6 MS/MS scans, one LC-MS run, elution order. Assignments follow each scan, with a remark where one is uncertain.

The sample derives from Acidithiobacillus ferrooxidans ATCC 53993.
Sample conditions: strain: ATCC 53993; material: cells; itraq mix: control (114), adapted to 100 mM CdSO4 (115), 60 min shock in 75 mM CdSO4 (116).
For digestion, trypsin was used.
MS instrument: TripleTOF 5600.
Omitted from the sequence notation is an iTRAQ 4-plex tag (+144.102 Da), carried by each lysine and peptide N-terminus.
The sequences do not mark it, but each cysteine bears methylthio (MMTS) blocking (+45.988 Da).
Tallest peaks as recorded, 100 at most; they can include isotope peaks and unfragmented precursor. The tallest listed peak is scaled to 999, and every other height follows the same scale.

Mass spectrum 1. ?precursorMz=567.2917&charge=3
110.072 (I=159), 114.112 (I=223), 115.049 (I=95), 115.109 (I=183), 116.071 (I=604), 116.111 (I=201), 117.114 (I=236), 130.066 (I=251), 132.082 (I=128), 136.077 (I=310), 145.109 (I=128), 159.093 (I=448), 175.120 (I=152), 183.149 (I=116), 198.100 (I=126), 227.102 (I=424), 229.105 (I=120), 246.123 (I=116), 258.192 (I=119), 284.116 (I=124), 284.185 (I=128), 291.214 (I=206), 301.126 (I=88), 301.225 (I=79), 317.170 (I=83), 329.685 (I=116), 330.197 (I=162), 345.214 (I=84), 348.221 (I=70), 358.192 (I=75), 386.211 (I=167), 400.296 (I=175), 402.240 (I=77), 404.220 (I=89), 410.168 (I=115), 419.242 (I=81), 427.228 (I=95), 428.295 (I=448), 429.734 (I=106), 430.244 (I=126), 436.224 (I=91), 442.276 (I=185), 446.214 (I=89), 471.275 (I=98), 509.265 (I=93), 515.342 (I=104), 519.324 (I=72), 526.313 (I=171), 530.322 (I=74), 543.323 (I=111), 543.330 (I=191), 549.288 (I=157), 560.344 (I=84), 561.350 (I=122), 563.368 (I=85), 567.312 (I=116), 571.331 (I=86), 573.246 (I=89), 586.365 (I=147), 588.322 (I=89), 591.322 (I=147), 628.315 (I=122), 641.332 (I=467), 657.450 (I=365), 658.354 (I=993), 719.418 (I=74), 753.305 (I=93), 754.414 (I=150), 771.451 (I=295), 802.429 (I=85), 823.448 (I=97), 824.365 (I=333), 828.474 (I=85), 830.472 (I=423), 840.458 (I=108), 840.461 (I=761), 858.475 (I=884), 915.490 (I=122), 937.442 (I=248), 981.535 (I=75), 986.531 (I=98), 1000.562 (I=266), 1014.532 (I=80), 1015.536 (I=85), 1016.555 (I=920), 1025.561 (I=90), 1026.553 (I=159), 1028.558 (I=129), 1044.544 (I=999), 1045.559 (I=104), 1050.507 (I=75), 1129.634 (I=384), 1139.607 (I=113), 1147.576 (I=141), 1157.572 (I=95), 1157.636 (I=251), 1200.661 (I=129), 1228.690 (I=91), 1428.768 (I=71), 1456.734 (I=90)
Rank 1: RLEDLSWLAGGGGQP
Assignment confidence: almost certain, 99%
Mods: only the fixed ones
Theoretical neutral mass: 1698.8811 Da
Error: -16.4 ppm
Species: Acidithiobacillus ferrooxidans
Annotation: 1157.572 [y12], 543.330 [b3], 658.354 [b4], 329.685 [b4^2+], 771.451 [b5], 858.475 [b6], 429.734 [b6^2+], 1044.544 [b7], 1157.636 [b8], 1228.690 [b9], 1456.734 [b13], 227.102 [y2-NH3], 526.313 [b3-NH3], 641.332 [b4-NH3], 754.414 [b5-NH3], 840.461 [b6-H2O], 1026.553 [b7-H2O], 1139.607 [b8-H2O], 515.342 [a3], 1016.555 [a7], 1129.634 [a8], 1428.768 [a13], 159.093 [immonium W], 145.109 [cleaved tag], 114.112 [reporter], 115.109 [reporter], 116.111 [reporter], 117.114 [reporter]

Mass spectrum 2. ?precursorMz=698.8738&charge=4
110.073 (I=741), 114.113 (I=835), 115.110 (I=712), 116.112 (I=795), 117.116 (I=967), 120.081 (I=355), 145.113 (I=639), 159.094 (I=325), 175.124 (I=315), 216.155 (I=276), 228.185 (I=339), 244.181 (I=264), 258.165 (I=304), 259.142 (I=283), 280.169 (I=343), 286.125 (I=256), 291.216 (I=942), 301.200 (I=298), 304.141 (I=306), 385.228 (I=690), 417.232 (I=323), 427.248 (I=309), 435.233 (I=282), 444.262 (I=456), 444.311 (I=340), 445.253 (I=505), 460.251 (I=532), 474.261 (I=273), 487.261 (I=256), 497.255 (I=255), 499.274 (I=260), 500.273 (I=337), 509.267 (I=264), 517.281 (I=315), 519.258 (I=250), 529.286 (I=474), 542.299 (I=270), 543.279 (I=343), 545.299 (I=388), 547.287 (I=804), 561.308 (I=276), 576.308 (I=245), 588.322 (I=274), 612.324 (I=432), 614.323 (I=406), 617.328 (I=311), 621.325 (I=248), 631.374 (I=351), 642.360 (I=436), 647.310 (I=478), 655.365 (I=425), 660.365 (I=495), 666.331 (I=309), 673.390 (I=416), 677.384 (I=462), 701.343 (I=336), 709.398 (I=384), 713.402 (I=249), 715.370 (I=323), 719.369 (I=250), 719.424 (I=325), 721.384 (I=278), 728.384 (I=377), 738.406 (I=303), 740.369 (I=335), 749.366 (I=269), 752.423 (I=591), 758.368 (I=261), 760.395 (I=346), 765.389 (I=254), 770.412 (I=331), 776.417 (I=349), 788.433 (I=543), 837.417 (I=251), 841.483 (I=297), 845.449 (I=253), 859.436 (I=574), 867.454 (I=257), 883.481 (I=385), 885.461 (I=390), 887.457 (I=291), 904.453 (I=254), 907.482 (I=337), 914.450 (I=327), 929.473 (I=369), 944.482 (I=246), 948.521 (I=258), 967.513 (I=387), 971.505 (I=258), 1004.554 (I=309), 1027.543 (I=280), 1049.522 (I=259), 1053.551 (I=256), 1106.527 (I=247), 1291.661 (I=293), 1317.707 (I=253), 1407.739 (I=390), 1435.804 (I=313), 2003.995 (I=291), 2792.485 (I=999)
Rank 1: VSESLQAFIKGDSDEEPLDRLR
Assignment confidence: almost certain, 99%
Mods: only the fixed ones
Theoretical neutral mass: 2791.4596 Da
Error: +2.3 ppm
Species: Acidithiobacillus ferrooxidans
Annotation: 444.311 [y3], 280.169 [y4^2+], 1027.543 [y8], 701.343 [y12^2+], 837.417 [y13^2+], 967.513 [y15^2+], 244.181 [b1], 460.251 [b3], 547.287 [b4], 660.365 [b5], 788.433 [b6], 883.481 [b14^2+], 542.299 [y4-NH3], 885.461 [y14-NH3^2+], 529.286 [b4-H2O], 642.360 [b5-H2O], 770.412 [b6-H2O], 2792.485 [prec], 120.081 [immonium F], 114.113 [reporter], 115.110 [reporter], 116.112 [reporter], 117.116 [reporter]

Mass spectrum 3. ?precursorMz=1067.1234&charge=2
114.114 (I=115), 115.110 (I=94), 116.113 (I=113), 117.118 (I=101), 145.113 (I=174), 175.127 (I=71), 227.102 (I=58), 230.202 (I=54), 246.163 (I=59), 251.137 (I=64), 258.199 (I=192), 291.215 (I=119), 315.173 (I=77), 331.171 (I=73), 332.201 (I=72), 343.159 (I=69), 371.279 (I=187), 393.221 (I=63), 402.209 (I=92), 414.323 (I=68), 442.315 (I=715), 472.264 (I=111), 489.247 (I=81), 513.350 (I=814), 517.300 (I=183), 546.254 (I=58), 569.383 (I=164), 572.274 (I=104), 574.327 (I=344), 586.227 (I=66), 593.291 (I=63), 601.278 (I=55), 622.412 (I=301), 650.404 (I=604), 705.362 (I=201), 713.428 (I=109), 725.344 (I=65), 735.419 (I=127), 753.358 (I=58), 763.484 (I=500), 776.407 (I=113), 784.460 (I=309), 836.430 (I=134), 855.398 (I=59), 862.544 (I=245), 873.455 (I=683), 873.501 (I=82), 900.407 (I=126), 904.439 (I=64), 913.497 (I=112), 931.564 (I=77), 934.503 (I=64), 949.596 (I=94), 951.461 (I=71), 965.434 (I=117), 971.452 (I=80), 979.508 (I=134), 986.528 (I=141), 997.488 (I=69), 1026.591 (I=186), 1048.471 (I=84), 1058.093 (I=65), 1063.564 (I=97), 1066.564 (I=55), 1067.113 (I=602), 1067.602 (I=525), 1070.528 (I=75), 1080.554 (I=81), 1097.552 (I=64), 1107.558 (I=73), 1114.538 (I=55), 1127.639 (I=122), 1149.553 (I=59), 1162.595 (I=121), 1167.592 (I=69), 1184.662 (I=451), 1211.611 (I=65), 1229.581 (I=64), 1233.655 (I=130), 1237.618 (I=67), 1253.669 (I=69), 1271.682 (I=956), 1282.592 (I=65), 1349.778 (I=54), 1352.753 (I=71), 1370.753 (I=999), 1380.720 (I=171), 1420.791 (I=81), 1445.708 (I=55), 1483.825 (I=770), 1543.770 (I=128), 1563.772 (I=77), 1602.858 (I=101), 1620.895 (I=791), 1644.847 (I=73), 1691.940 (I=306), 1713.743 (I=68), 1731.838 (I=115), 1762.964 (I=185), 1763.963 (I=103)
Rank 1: ILAAHLVSGTLEAGSPIAIR
Assignment confidence: about even, 50%
Also possible: IIAAHLVSGTLEAGSPIAIR (about even, 50%)
These differ only by I and L, which have the same mass.
Annotation, assuming the first: 569.383 [y5], 713.428 [y7], 784.460 [y8], 913.497 [y9], 1026.591 [y10], 1127.639 [y11], 1184.662 [y12], 1271.682 [y13], 1370.753 [y14], 1483.825 [y15], 1620.895 [y16], 1691.940 [y17], 1762.964 [y18], 371.279 [b2], 442.315 [b3], 513.350 [b4], 650.404 [b5], 763.484 [b6], 862.544 [b7], 949.596 [b8], 1349.778 [b12], 1253.669 [y13-H2O], 1352.753 [y14-H2O], 1602.858 [y16-H2O], 931.564 [b8-H2O], 230.202 [a1], 414.323 [a3], 622.412 [a5], 393.221 [internal LAAH], 114.114 [reporter], 115.110 [reporter], 116.113 [reporter], 117.118 [reporter], 1763.963 [y18 13C]

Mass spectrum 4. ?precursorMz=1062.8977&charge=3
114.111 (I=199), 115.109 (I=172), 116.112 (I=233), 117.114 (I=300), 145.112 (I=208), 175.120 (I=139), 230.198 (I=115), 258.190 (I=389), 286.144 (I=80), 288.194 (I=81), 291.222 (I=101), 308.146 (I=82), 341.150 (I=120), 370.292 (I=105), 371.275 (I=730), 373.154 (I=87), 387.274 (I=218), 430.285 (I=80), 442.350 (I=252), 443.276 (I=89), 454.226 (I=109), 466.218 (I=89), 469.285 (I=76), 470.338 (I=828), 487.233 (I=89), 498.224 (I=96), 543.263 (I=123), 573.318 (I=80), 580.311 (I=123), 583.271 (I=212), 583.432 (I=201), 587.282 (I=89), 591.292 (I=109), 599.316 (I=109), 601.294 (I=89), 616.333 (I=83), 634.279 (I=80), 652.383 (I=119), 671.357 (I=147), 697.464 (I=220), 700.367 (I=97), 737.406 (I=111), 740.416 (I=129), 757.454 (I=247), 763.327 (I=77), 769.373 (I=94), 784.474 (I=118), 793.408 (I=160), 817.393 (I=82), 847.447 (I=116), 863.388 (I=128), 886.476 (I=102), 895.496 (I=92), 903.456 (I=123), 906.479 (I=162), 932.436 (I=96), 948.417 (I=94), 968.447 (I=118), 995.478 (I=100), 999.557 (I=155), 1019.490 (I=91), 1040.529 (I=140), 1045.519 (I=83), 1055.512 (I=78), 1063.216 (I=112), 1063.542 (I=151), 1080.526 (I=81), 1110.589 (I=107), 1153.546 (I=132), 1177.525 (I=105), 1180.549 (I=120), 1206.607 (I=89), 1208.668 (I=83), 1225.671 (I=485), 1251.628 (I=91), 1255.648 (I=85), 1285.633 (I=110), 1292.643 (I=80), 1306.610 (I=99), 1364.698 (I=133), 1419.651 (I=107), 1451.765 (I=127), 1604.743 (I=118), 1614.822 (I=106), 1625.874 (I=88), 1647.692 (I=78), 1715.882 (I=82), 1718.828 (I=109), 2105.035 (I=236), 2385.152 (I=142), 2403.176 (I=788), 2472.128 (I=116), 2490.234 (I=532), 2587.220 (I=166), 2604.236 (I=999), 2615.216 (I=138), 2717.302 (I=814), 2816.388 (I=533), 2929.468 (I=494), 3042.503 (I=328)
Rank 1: LLVINSPSNPSGMTYSRPELEALGEVLR
Assignment confidence: highly likely, 90%
Mods: only the fixed ones
Theoretical neutral mass: 3185.6876 Da
Error: -5.1 ppm
Species: Acidithiobacillus ferrooxidans
Annotation: 175.120 [y1], 387.274 [y3], 573.318 [y5], 757.454 [y7], 886.476 [y8], 999.557 [y9], 1225.671 [y11], 2105.035 [y19], 1153.546 [y21^2+], 2403.176 [y22], 2490.234 [y23], 2604.236 [y24], 2717.302 [y25], 2816.388 [y26], 2929.468 [y27], 258.190 [b1], 371.275 [b2], 470.338 [b3], 583.432 [b4], 697.464 [b5], 740.416 [y7-NH3], 1110.589 [y10-H2O], 1208.668 [y11-NH3], 1451.765 [y13-NH3], 1614.822 [y14-NH3], 1715.882 [y15-NH3], 995.478 [y18-H2O^2+], 2385.152 [y22-H2O], 2587.220 [y24-NH3], 1206.607 [b21-H2O^2+], 230.198 [a1], 442.350 [a3], 114.111 [reporter], 115.109 [reporter], 116.112 [reporter], 117.114 [reporter]

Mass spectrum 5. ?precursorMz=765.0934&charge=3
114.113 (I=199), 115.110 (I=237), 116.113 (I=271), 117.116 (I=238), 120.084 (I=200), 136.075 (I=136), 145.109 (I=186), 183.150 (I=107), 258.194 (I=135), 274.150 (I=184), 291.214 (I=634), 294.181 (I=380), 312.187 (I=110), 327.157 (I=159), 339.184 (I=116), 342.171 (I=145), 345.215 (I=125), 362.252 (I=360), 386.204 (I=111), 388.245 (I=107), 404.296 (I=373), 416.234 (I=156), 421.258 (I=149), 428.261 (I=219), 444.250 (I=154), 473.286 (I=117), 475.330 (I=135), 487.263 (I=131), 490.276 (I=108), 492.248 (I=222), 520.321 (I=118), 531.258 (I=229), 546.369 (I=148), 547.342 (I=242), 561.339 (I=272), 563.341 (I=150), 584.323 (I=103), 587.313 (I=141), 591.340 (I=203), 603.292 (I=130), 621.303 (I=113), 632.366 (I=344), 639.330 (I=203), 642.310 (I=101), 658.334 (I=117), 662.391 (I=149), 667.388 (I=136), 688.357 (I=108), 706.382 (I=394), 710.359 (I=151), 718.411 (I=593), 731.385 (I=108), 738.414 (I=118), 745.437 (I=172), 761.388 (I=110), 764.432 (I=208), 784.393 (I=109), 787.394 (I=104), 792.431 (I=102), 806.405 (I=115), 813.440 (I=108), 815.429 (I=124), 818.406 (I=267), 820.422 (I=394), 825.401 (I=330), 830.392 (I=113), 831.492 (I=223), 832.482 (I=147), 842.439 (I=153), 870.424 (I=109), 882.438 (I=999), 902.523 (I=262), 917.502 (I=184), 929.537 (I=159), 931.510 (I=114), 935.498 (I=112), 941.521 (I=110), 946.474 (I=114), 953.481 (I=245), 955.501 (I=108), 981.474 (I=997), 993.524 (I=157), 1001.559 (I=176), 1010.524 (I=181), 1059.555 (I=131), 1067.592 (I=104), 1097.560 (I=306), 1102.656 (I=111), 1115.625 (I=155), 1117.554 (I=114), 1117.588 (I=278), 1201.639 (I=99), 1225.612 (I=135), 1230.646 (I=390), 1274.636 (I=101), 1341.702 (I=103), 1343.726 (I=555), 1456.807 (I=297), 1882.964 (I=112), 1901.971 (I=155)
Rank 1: ISM[+15.9949]FADGVPLTVALGDAALK
Assignment confidence: almost certain, 99%
Mods: oxidation on M3
Theoretical neutral mass: 2292.2643 Da
Error: -2.6 ppm
Species: Acidithiobacillus ferrooxidans
Annotation: 291.214 [y1], 404.296 [y2], 475.330 [y3], 546.369 [y4], 718.411 [y6], 831.492 [y7], 902.523 [y8], 1102.656 [y10], 258.194 [b1], 492.248 [b3], 639.330 [b4], 710.359 [b5], 825.401 [b6], 981.474 [b8], 428.261 [b3-CH4SO], 621.303 [b4-H2O], 761.388 [b6-CH4SO], 818.406 [b7-CH4SO], 1274.636 [b11-H2O], 953.481 [a8], 294.181 [internal PLT-H2O], 312.187 [internal PLT], 145.109 [cleaved tag], 114.113 [reporter], 115.110 [reporter], 116.113 [reporter], 117.116 [reporter]

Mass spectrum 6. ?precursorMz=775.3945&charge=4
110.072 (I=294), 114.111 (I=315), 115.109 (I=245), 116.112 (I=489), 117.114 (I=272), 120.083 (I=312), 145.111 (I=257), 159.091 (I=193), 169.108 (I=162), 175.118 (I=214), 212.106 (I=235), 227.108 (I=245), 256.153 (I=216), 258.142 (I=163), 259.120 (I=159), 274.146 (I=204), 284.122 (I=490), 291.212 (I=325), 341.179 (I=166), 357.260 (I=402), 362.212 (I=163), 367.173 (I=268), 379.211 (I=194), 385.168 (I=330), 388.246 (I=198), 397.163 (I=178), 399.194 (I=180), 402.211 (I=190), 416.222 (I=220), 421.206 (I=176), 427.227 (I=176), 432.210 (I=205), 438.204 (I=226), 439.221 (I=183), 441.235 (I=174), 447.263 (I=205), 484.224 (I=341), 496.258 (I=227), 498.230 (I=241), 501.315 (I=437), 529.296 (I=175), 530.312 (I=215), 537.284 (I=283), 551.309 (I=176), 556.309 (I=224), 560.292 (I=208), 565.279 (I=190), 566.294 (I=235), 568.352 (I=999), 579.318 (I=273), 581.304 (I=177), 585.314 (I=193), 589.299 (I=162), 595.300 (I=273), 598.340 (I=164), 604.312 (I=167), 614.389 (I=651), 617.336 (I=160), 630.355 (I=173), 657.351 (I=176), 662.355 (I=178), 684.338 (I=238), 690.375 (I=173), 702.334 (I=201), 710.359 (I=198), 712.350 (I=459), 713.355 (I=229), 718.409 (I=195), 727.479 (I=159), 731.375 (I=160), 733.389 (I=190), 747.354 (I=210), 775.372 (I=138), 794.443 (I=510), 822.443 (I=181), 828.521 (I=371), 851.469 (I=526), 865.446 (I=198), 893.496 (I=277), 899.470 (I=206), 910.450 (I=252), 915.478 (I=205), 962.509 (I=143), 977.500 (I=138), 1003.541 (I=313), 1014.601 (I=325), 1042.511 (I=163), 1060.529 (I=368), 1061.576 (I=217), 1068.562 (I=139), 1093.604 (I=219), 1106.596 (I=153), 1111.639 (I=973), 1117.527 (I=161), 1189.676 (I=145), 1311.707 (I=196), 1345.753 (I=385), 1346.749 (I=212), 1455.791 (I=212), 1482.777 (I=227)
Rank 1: VLPNPEVCPEGAEFDAEPGETIIAAALR
Assignment confidence: highly likely, 90%
Mods: only the fixed ones
Theoretical neutral mass: 3097.5222 Da
Error: +8.6 ppm
Species: Acidithiobacillus ferrooxidans
Annotation: 175.118 [y1], 501.315 [y5], 614.389 [y6], 727.479 [y7], 828.521 [y8], 1014.601 [y10], 1111.639 [y11], 1311.707 [y13], 357.260 [b2], 568.352 [b4], 794.443 [b6], 1042.511 [b8], 284.122 [internal PEG], 385.168 [internal PGET], 120.083 [immonium F], 114.111 [reporter], 115.109 [reporter], 116.112 [reporter], 117.114 [reporter]